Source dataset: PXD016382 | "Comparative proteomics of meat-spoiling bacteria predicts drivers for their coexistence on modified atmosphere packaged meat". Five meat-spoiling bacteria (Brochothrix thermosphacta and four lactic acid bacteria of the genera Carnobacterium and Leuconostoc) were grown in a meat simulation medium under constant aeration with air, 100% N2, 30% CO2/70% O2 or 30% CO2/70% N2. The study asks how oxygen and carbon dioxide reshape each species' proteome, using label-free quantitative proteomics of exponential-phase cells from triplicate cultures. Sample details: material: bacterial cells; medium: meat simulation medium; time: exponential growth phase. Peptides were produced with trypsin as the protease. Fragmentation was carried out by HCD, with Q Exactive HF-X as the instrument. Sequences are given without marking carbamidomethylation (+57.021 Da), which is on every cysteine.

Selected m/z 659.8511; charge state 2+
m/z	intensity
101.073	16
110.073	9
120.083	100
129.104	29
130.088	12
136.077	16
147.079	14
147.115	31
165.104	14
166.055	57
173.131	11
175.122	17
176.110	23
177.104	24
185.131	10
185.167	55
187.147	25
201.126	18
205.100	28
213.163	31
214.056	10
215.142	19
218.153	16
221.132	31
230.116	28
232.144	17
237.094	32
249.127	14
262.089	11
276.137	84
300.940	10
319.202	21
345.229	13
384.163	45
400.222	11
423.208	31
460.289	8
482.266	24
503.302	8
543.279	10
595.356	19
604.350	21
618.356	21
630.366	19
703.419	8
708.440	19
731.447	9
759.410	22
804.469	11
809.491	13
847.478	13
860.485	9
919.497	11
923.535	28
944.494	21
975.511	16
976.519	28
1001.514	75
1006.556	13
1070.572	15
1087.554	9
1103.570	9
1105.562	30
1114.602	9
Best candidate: FTM(ox)NTLLYTAK (very high)
Modifications: oxidation on M3; Precursor mass error: +18.0 ppm; Share of listed intensity explained: 28%; From protein: Phosphoesterase (RAK27_06850, A0AAW9JRY5); Location: 86-96; Observed mass: 1317.688 Da; Residues the ladder does not order: F1-T2
Matched peaks:
  120.08 immonium F
  129.10 y1-18
  130.09 y1-17
  136.08 immonium Y
  147.12 y1
  201.13 y2-17
  218.15 y2
  221.13 a2
  249.13 b2
  319.20 y3
  482.27 y4
  595.36 y5
  708.44 y6
  809.49 y7
  923.54 y8
  1070.57 y9